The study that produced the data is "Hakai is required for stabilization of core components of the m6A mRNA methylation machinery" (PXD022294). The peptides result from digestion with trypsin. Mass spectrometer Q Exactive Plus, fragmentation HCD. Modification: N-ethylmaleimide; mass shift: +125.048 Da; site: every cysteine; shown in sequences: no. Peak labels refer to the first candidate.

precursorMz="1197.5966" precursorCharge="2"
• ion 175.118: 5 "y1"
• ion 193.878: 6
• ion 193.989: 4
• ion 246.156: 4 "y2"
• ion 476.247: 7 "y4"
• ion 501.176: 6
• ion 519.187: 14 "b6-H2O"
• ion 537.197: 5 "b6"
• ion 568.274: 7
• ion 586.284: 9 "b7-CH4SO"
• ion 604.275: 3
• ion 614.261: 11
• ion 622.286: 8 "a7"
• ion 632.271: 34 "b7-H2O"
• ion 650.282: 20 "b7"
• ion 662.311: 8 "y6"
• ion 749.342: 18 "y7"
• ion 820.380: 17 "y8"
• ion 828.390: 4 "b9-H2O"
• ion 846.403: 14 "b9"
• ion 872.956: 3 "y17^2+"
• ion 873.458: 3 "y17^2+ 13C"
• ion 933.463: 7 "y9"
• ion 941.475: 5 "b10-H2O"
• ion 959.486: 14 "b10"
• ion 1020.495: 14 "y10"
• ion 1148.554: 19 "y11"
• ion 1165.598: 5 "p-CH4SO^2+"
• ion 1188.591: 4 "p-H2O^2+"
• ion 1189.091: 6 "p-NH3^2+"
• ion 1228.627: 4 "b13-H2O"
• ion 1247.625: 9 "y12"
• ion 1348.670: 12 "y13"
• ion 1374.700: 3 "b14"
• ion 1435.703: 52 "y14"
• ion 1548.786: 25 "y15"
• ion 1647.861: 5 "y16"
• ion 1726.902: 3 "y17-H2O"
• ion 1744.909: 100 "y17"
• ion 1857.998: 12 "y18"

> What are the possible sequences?
SGSGTM[Oxidation]LPVISTVQSLASGETEAR (0.99)

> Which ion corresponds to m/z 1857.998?
Peak m/z 1857.998 -> y18: the last 18 residues (LPVISTVQSLASGETEAR), charge 1+.

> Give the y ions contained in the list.
y1, y2, y4, y6, y7, y8, y9, y10, y11, y12, y13, y14, y15, y16, y17 and y18.

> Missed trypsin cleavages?
There are none.

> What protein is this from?
Without children, isoform B (woc, A8JRE3), residues 1010 to 1033.